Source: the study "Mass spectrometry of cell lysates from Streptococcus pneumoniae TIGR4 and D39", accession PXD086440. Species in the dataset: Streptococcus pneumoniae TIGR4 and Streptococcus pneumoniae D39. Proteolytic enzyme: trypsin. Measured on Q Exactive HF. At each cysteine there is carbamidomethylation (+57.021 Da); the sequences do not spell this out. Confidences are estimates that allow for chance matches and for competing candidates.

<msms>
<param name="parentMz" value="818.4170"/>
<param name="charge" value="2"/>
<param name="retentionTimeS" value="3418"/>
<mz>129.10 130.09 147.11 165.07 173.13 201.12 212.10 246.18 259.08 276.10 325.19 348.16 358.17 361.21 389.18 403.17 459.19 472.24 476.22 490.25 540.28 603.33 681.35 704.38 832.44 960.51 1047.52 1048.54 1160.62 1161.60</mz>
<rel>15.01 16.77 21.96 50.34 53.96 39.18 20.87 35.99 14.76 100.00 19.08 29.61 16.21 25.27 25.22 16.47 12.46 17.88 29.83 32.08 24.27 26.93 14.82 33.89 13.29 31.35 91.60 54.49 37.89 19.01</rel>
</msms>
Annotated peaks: 147.11: y1; 246.18: y2; 361.21: y3; 490.25: y4; 603.33: y5; 704.38: y6; 832.44: y7; 960.51: y9; 1047.52: y10; 1160.62: y11; 201.12: b2; 348.16: b3; 476.22: b4; 129.10: y1-H2O; 130.09: y1-NH3; 472.24: y4-H2O; 459.19: b4-NH3; 173.13: a2; 276.10: int(M[+15.9949]Q); 389.18: int(M[+15.9949]QL)
Likeliest peptide: TVM[+15.9949]QLSGAQTIEDVK
Chance of being right: 99%
Monoisotopic mass: 1634.8185 Da | Precursor error: +0.6 ppm | From protein: L-lactate oxidase (lctO, A0A0H2ZRA5) | Location: 341-355